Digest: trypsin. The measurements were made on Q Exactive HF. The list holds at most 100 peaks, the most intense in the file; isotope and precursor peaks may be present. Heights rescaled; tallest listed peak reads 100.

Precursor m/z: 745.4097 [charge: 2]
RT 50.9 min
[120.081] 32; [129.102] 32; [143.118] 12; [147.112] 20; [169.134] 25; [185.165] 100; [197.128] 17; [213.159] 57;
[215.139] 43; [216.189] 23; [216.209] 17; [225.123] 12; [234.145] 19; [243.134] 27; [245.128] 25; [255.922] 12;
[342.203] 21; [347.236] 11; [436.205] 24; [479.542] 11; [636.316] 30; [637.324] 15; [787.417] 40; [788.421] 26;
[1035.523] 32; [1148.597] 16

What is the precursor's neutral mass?
It is 1488.805 Da, since (m/z − 1.00728) × 2 gives that value.

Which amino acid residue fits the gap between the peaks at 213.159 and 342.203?
Taking the difference yields 129.044, in agreement with glutamate (E), residue mass 129.043.

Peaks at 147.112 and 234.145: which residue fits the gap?
Between the peaks lies a gap of 87.033, matching serine (S), for which the residue mass is 87.032.

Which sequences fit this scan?
1) VIELGGSVVSLSDSK (0.99)

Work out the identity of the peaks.
m/z 129.102: y1-H2O
m/z 147.112: y1
m/z 185.165: a2
m/z 213.159: b2
m/z 215.139: IE-CO internal
m/z 225.123: IE-H2O internal
m/z 234.145: y2
m/z 243.134: IE internal
m/z 342.203: b3
m/z 436.205: y4
m/z 636.316: y6
m/z 637.324: y6 iso1
m/z 1035.523: y11
m/z 1148.597: y12

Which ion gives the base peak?
That peak, m/z 185.165, is a2: the first 2 residues (VI), charge 1+, minus CO.

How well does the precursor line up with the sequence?
We calculate m/z 745.4090, so the error is +0.9 ppm.